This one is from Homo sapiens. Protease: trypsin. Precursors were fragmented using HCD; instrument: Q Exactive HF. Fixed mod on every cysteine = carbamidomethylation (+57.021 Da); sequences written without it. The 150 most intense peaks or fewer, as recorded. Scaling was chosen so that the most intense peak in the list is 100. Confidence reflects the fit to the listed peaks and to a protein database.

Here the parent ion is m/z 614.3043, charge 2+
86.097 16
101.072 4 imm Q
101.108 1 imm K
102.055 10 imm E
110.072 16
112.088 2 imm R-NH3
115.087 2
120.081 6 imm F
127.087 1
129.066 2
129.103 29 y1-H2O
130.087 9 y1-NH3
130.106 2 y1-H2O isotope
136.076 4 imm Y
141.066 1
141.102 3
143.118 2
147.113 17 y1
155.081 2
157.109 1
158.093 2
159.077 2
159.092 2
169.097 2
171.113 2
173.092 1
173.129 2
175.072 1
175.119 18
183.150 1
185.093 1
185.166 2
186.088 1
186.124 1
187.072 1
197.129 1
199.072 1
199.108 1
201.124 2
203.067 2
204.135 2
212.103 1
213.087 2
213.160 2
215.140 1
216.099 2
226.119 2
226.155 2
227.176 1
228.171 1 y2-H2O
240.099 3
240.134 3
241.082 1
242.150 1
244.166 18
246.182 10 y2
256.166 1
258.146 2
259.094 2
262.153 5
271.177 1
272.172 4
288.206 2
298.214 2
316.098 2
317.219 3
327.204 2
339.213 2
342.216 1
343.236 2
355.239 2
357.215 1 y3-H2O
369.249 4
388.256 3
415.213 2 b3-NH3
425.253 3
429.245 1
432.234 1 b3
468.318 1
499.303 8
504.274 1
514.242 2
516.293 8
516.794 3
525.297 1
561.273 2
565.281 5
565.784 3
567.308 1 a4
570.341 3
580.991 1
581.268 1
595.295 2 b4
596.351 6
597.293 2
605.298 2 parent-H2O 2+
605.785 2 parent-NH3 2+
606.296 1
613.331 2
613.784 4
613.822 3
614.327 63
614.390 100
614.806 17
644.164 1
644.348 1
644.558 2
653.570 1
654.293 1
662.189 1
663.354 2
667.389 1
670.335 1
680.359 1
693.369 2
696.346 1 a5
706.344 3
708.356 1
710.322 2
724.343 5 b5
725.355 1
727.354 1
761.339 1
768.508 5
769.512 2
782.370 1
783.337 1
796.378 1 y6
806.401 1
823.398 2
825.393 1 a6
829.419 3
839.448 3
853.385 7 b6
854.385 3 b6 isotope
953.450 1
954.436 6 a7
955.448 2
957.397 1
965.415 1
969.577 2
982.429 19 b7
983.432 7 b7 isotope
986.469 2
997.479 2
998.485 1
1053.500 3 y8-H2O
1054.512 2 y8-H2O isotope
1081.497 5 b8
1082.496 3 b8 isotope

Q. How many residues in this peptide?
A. Its length is 9 residues.

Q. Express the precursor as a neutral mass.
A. The m/z less the proton mass (1.00728), all multiplied by 2, is 1226.594 Da.

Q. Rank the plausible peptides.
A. RFQYEEEVK (near certain)

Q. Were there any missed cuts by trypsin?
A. Yes: after R1 (1 in all).

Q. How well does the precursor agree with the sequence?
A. The mass error is +0.7 ppm, as the calculated m/z is 614.3039.

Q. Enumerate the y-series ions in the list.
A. y1, y2 and y6.